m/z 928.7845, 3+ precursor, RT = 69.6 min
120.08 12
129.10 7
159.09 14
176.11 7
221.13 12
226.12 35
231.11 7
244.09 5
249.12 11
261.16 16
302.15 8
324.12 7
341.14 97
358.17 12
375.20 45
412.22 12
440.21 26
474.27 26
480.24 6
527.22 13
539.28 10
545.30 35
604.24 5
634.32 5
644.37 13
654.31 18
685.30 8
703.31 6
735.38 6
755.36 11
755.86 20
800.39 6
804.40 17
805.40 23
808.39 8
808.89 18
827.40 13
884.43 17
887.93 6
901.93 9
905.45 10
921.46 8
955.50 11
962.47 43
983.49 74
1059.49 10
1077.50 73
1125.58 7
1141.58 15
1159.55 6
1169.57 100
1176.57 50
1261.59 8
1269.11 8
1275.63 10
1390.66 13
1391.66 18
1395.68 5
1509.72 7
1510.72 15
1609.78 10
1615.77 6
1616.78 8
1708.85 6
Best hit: FTAEQLHGVWPQDVVDGTC[+57.0215]VAVNNK
P(correct): 99%
Mods: carbamidomethylation on C19 | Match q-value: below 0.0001 | Species: Homo sapiens | Observed mass: 2783.332 Da | Order not shown by the fragments: F1-T2, A3-H7, P11-Q12, N24-K25
Peak annotations: 1169.57 (b10), 341.14 (int PQD), 983.49 (b9), 1077.50 (y10), 1176.57 (y11), 375.20 (y3), 962.47 (y9), 226.12 (int PQ), 545.30 (y5), 474.27 (y4), 440.21 (int PQDV), 755.86 (b13++ isotope), 1391.66 (y13 isotope), 654.31 (int PQDVVD), 884.43 (b8), 804.40 (y7), 261.16 (y2), 1141.58 (a10), 159.09 (Imm-W), 644.37 (y6), 1390.66 (y13), 827.40 (b7), 527.22 (int WPQD), 358.17 (y3-NH3), 120.08 (Imm-F), 221.13 (a2), 755.36 (b13++), 249.12 (b2), 955.50 (a9), 905.45 (y8), 1059.49 (y10-H2O), 1275.63 (y12), 539.28 (int PQDVV), 302.15 (b3-H2O), 808.39 (y15++), 1616.78 (y15 isotope), 1509.72 (b13), 129.10 (y1-H2O), 231.11 (b2-H2O), 480.24 (int HGVW), 1615.77 (y15), 244.09 (int QD)

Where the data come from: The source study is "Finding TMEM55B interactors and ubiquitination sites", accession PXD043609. The sample under study is from Homo sapiens. Sample details: strain: U2OS; material: cells; genotype: overexpression of TMEM55B-GFP; extract: GFP immunoprecipitation, gel bands. Digestion protease: trypsin. Fragment spectra were generated by HCD and measured on Orbitrap Fusion Lumos.